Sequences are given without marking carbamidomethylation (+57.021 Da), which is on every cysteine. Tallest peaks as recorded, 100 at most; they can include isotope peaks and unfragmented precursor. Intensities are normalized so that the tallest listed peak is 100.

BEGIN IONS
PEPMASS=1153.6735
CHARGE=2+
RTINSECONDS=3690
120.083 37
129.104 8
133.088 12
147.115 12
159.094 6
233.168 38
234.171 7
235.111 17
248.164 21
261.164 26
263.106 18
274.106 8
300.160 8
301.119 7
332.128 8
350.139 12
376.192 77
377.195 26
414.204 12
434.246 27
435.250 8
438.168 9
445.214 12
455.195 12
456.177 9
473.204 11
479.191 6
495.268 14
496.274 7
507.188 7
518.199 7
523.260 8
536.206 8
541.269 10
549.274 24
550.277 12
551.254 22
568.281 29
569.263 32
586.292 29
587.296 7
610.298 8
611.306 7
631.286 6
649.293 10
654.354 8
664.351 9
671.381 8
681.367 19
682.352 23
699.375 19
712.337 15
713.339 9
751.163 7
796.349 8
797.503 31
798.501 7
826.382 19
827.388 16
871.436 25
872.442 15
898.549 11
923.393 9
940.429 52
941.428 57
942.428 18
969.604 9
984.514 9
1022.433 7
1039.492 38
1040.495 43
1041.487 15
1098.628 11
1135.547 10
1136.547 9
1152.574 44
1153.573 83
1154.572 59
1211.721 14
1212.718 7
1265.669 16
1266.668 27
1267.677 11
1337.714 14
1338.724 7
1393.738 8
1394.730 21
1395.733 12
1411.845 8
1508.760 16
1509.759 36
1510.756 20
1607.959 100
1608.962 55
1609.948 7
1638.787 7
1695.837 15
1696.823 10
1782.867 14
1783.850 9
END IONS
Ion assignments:
m/z 1607.959: y15
m/z 1608.962: y15 13C
m/z 569.263: b6-NH3
m/z 797.503: y7
m/z 586.292: b6
m/z 568.281: b6-H2O
m/z 682.352: b7-NH3
m/z 699.375: b7
m/z 681.367: b7-H2O
m/z 1211.721: y11
m/z 455.195: b5-H2O
m/z 147.115: y1
m/z 414.204: int(NGEL)
m/z 898.549: y8
m/z 1098.628: y10
m/z 473.204: b5
m/z 456.177: b5-NH3
m/z 1411.845: y13
m/z 300.160: int(GEL)
m/z 671.381: a7
m/z 129.104: y1-H2O
m/z 1212.718: y11 13C
m/z 587.296: b6 13C
m/z 301.119: int(NGE)
m/z 798.501: y7 13C
Best hit: TANGELIPVTVIEATPNVVLQK
Confidence: very strong, 99%
Molecular formula: C103H176N26O33
Calculated monoisotopic mass: 2305.2893 Da
Mass error: +18.7 ppm
Backbone bonds with an ion: 9 of 21
Protein match: Large ribosomal subunit protein uL3 (rplC, A0A1D2JVA2)
Protein positions: 17-38
Organism: Brochothrix thermosphacta
Specificity: one end was not made by the enzyme

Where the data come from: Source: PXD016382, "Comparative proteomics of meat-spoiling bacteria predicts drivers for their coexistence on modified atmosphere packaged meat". Sample details: material: bacterial cells; medium: meat simulation medium; time: exponential growth phase. Protease for the digest: trypsin. Fragmentation by HCD; spectra measured on Q Exactive HF-X.